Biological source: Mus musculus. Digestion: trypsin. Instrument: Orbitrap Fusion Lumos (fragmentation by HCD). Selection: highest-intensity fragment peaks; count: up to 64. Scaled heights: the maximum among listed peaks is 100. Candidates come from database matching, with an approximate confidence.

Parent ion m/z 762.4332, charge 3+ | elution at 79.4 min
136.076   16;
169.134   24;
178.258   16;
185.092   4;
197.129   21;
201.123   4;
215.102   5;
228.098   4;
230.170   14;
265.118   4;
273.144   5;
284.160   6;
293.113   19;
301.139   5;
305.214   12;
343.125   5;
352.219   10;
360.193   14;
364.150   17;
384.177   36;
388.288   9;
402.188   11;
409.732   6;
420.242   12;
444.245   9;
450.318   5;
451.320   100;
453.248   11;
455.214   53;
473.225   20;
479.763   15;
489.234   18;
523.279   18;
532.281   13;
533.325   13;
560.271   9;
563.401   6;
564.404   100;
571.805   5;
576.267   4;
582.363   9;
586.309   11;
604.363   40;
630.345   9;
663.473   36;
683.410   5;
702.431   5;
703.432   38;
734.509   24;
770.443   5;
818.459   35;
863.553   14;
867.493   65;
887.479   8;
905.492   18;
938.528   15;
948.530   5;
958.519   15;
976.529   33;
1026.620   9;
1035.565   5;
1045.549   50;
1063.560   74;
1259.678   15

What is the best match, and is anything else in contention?
- (+304.21)-DLAVDSASPVYQ(+0.98)AVIK(+304.21) 99%

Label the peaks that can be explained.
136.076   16 imm(Y);
169.134   24 internal PV-CO;
178.258   16 ?;
185.092   4 internal SP;
197.129   21 internal PV;
201.123   4 ?;
215.102   5 internal VD;
228.098   4 ?;
230.170   14 ?;
265.118   4 internal YQ(+0.98)-CO;
273.144   5 ?;
284.160   6 internal SPV;
293.113   19 internal YQ(+0.98);
301.139   5 ?;
305.214   12 cleaved tag;
343.125   5 ?;
352.219   10 ?;
360.193   14 internal PVY;
364.150   17 internal YQ(+0.98)A;
384.177   36 ?;
388.288   9 ?;
402.188   11 ?;
409.732   6 ?;
420.242   12 b1;
444.245   9 ?;
450.318   5 ?;
451.320   100 y1;
453.248   11 ?;
455.214   53 ?;
473.225   20 ?;
479.763   15 ?;
489.234   18 internal PVYQ(+0.98);
523.279   18 ?;
532.281   13 ?;
533.325   13 b2;
560.271   9 internal PVYQ(+0.98)A;
563.401   6 ?;
564.404   100 y2;
571.805   5 ?;
576.267   4 ?;
582.363   9 ?;
586.309   11 ?;
604.363   40 b3;
630.345   9 ?;
663.473   36 y3;
683.410   5 ?;
702.431   5 ?;
703.432   38 b4;
734.509   24 y4;
770.443   5 ?;
818.459   35 b5;
863.553   14 y5;
867.493   65 ?;
887.479   8 b6-H2O;
905.492   18 b6;
938.528   15 ?;
948.530   5 a7;
958.519   15 b7-H2O;
976.529   33 b7;
1026.620   9 y6;
1035.565   5 a8;
1045.549   50 b8-H2O;
1063.560   74 b8;
1259.678   15 b10